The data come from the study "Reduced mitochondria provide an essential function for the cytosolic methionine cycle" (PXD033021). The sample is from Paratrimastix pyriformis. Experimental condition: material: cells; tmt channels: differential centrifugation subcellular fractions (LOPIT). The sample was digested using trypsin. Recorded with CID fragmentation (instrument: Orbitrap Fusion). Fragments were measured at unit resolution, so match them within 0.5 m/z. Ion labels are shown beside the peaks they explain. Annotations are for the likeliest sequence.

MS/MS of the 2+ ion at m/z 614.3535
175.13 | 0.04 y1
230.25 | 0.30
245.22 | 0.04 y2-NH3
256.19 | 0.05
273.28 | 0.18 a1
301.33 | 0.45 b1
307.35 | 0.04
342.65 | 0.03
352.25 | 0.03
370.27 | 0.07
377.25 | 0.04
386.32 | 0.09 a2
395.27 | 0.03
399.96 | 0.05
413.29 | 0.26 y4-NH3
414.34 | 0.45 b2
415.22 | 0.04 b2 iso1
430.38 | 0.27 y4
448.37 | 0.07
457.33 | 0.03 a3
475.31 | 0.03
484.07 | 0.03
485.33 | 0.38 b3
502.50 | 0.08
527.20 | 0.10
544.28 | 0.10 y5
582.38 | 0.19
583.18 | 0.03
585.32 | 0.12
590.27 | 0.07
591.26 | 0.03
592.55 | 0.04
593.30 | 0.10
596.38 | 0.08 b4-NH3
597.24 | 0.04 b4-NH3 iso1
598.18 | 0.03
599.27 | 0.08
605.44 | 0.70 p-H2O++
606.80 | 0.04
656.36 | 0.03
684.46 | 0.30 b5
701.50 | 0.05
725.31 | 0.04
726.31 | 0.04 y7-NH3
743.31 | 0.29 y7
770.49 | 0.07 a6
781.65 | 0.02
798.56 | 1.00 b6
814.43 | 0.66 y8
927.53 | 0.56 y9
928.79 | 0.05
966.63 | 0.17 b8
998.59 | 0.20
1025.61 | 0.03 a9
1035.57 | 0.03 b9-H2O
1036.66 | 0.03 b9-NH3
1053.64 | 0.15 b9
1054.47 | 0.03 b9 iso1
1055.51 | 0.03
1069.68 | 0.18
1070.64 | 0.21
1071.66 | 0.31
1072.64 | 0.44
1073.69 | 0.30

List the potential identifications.
[+229.1629]-ALAQANPASR
Assignment confidence: confident, 99%